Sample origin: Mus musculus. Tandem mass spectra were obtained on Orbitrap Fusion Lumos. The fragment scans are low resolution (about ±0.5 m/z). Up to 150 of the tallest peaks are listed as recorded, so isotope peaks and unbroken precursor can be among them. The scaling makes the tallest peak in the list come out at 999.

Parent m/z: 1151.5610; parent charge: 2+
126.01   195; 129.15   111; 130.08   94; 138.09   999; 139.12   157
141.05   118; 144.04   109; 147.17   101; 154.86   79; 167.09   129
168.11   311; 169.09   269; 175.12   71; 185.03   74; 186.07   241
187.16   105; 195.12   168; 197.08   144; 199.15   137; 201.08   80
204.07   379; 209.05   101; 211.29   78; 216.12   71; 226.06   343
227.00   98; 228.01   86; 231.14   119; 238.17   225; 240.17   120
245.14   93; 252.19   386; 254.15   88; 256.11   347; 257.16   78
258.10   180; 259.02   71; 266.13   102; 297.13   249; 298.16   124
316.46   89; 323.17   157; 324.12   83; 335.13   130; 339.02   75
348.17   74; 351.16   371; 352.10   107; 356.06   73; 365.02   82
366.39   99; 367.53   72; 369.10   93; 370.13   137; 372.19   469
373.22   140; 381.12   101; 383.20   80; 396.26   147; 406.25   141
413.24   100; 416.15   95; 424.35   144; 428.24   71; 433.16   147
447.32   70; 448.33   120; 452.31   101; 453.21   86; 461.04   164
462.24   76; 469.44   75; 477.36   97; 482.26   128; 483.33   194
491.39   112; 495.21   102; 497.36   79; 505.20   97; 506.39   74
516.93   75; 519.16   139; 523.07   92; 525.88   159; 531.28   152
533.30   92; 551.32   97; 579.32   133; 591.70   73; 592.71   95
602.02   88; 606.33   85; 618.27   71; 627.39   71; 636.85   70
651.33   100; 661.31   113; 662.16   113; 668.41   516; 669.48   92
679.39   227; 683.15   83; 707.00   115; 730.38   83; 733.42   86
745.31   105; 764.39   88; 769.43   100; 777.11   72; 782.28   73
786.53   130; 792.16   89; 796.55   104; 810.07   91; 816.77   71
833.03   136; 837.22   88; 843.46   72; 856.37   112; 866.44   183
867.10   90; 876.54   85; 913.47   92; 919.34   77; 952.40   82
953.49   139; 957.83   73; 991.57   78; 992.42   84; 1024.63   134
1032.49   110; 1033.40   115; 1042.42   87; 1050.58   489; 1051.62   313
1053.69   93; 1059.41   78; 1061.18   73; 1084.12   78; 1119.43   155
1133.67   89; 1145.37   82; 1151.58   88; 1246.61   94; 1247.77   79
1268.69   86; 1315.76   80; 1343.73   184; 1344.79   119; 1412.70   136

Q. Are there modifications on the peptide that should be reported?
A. Yes, it carries phosphorylation on S11.

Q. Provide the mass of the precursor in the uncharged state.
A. The value is 2301.107 Da, the product of (m/z − 1.00728) and 2.

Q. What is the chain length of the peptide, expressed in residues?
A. 23 residues long.

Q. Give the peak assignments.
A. y1 +K (147.17); y3 +PQ (372.19); y6 +PAQ (668.41); y7 +T (769.43); y8 +P (866.44); y9 +S (953.49); y10 +P (1050.58); y12 +PV (1246.61); b4 (369.10); y2-NH3 (258.10); y4-H2O (482.26); y6-NH3 (651.33); y13-H3PO4 (1315.76); y14-H3PO4 (1412.70); b2-H2O (209.05); b4-H2O (351.16); b5-H2O (448.33); b6-H2O (519.16); b7-H2O (606.33); a2 (199.15); a9 (764.39); b4-H2O iso1 (352.10); y3 iso1 (373.22); y6 iso1 (669.48); y10 iso1 (1051.62); y12 iso1 (1247.77)

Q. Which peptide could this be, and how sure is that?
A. EPAAPASPAPS(+79.97)PVPSPTPAQPQK [95%] / EPAAPAS(+79.97)PAPSPVPSPTPAQPQK [5%]
The peaks do not settle the modification site.

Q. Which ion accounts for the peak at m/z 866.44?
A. Peak m/z 866.44 -> y8: the last 8 residues (PTPAQPQK), charge 1+.

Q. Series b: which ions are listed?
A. b4.